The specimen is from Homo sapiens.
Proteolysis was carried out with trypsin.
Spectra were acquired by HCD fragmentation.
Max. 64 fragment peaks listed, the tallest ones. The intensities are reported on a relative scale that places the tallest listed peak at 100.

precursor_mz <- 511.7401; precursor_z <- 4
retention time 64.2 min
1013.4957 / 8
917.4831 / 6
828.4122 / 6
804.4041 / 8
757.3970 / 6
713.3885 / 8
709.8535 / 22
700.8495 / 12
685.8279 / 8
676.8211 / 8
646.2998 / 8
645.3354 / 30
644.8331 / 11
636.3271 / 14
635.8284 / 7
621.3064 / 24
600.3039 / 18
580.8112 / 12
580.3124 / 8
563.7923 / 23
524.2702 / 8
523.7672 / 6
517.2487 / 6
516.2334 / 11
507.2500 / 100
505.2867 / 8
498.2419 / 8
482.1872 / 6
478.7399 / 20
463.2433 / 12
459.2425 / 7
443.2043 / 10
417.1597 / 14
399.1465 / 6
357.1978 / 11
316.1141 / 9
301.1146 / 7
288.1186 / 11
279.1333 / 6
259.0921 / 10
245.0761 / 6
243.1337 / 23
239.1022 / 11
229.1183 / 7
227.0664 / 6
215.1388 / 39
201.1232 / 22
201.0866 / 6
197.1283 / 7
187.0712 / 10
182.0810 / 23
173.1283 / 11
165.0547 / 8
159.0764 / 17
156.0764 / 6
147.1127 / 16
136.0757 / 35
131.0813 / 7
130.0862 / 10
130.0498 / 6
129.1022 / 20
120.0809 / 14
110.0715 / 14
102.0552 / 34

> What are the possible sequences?
TGEEVSAEDLGGADLHC(cam)RK (almost certain, 99%)

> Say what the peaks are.
102.0552 (imm(E)) | 110.0715 (imm(H)) | 129.1022 (y1-H2O) | 130.0862 (y1-NH3) | 131.0813 (a2) | 147.1127 (y1) | 159.0764 (b2) | 187.0712 (GE internal) | 201.0866 (AE internal) | 201.1232 (EV-CO internal) | 227.0664 (ED-H2O internal) | 229.1183 (EV internal) | 245.0761 (ED internal) | 259.0921 (EE internal) | 288.1186 (b3) | 301.1146 (GGAD internal) | 316.1141 (GEE internal) | 357.1978 (y5 2+) | 399.1465 (b4-H2O) | 417.1597 (b4) | 463.2433 (y3) | 478.7399 (y8 2+) | 498.2419 (y9-H2O 2+) | 507.2500 (y9 2+) | 516.2334 (b5) | 563.7923 (y10 2+) | 600.3039 (y4) | 621.3064 (y11 2+) | 676.8211 (y12-H2O 2+) | 685.8279 (y12 2+) | 713.3885 (y5) | 828.4122 (y6) | 1013.4957 (y9)

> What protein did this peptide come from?
Methylcrotonoyl-CoA carboxylase beta chain, mitochondrial (MCCC2, Q9HCC0), residues 251 to 269.

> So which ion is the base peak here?
Identity of m/z 507.2500: y9 2+ - the last 9 residues (GGADLHCRK), charge 2+.

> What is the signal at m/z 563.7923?
The ion y10 2+ gives the peak at m/z 563.7923; it corresponds to the last 10 residues (LGGADLHCRK), charge 2+.